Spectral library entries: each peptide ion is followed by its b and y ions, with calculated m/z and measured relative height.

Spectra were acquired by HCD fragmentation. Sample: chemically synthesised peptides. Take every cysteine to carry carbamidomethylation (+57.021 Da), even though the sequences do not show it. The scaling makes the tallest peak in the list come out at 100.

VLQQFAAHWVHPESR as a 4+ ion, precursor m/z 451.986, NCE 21
213.160 32 = b2 | 244.627 15 = y4(2+)
262.151 4 = y2 | 313.156 2 = y5(2+)
341.218 4 = b3 | 397.200 2 = y10(3+)
446.223 11 = y11(3+) | 455.730 4 = y7(2+)
488.246 13 = y4 | 488.909 15 = y12(3+)
524.260 9 = y8(2+) | 531.595 100 = y13(3+)
544.276 2 = b14(3+) | 559.778 9 = y9(2+)
569.290 72 = y14(3+) | 595.297 11 = y10(2+)
625.305 4 = y5 | 659.346 4 = b11(2+)
668.831 19 = y11(2+) | 732.860 11 = y12(2+)

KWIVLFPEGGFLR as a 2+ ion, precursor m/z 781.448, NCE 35
175.119 20 = y1 | 288.203 2 = y2
315.182 17 = b2 | 388.208 3 = y7(2+)
428.266 29 = b3 | 435.271 2 = y3
461.743 1 = y8(2+) | 492.293 2 = y4
527.334 20 = b4 | 549.314 26 = y5
640.418 13 = b5 | 678.357 4 = y6
775.410 100 = y7 | 787.487 9 = b6
922.478 78 = y8 | 1035.562 74 = y9
1134.631 64 = y10 | 1247.715 50 = y11
1433.794 7 = y12

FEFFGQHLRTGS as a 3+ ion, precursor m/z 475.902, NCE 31
106.050 2 = y1 | 264.119 3 = y3
277.118 53 = b2 | 335.685 21 = y6(2+)
399.714 4 = y7(2+) | 420.220 32 = y4
424.187 4 = b3 | 428.225 47 = y8(2+)
501.759 73 = y9(2+) | 533.304 37 = y5
575.294 100 = y10(2+) | 639.815 26 = y11(2+)
670.363 43 = y6 | 798.422 5 = y7
855.443 41 = y8 | 1002.512 10 = y9

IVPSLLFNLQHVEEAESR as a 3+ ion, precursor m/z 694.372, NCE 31
175.119 22 = y1 | 213.160 32 = b2
262.151 28 = y2 | 391.194 5 = y3
462.231 13 = y4 | 478.725 10 = y8(2+)
591.273 16 = y5 | 599.297 11 = y10(2+)
656.318 30 = y11(2+) | 720.316 47 = y6
729.852 77 = y12(2+) | 786.394 77 = y13(2+)
819.384 35 = y7 | 842.936 51 = y14(2+)
886.452 69 = y15(2+) | 934.979 100 = y16(2+)
956.443 61 = y8 | 984.513 5 = y17(2+)
1084.502 26 = y9 | 1197.586 13 = y10
1311.629 19 = y11 | 1458.697 13 = y12

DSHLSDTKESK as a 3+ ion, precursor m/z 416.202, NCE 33
147.113 50 = y1 | 203.066 7 = b2
234.145 46 = y2 | 246.145 8 = y4(2+)
296.669 100 = y5(2+) | 340.125 69 = b3
354.182 3 = y6(2+) | 363.187 41 = y3
397.698 7 = y7(2+) | 453.209 50 = b4
491.282 27 = y4 | 507.230 4 = b9(2+)
522.770 6 = y9(2+) | 540.241 18 = b5
592.330 11 = y5 | 655.268 28 = b6
707.357 5 = y6 | 756.316 3 = b7
794.389 11 = y7 | 907.473 4 = y8